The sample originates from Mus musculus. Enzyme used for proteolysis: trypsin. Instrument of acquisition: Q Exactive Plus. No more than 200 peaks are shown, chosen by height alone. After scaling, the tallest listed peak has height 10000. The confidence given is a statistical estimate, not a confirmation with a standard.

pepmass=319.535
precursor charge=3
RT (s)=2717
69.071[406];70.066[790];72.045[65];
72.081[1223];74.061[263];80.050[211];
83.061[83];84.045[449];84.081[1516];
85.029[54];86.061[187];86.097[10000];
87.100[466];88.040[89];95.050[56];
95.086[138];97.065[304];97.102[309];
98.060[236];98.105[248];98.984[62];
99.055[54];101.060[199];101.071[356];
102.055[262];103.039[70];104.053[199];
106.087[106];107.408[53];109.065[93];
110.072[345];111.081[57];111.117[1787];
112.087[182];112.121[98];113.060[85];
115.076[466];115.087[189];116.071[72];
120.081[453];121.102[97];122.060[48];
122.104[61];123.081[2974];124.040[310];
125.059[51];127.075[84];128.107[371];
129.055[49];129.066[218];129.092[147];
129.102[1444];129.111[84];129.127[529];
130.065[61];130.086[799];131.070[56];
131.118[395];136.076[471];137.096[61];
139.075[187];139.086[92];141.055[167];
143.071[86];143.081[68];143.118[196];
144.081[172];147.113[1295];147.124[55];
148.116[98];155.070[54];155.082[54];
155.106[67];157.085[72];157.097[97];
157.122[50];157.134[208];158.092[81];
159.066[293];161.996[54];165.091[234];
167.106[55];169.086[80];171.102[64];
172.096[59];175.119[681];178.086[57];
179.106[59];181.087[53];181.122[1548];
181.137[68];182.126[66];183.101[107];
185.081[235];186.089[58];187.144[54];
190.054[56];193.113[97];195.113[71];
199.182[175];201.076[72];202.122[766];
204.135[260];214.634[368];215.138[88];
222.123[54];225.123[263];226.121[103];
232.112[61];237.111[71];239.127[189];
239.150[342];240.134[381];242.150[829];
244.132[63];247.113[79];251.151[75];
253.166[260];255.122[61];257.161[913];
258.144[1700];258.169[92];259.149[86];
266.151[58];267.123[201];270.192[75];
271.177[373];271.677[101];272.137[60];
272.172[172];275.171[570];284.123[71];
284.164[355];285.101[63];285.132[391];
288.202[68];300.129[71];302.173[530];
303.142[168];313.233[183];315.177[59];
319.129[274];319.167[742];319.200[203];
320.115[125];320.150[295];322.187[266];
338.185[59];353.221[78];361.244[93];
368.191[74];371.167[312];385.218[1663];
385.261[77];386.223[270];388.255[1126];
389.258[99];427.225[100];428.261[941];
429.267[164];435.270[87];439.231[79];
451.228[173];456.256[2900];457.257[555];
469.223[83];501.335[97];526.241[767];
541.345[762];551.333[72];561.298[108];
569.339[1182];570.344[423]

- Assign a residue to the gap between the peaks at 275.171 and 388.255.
  gap=113.084; residue=leucine or isoleucine (L/I); residue mass=113.084

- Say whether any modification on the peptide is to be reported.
  No.

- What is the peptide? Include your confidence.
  {"IRDALIQK": 0.99}

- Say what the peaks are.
  y1+ 147.113, y1++ 74.061, y2+ 275.171, y3+ 388.255, y4+ 501.335, b2+ 270.192, b3+ 385.218, b3++ 193.113, b4+ 456.256, b5+ 569.339, y1-H2O+ 129.102, y1-NH3+ 130.086, y2-H2O+ 257.161, y2-NH3+ 258.144, b2-NH3+ 253.166, b3-NH3+ 368.191, b4-NH3+ 439.231, b5-H2O+ 551.333, a4+ 428.261, a5+ 541.345, int. IQ 242.150, int. RD 272.137, Imm-Q-NH3 84.045, Imm-K-NH3 84.081, Imm-L/I 86.097, Imm-D 88.040, Imm-Q 101.071, Imm-R-NH3 112.087, Imm-L/I M+1 87.100, y1+ M+1 148.116, y2-NH3+ M+1 259.149, b3+ M+1 386.223, y3+ M+1 389.258, a4+ M+1 429.267, b4+ M+1 457.257, b5+ M+1 570.344

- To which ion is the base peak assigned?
  m/z 86.097 = Imm-L/I; the immonium ion of leucine or isoleucine.

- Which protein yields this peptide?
  Protein IMPACT (Impact, O55091), residues 109 to 116.

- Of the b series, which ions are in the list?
  b2, b3, b4 and b5.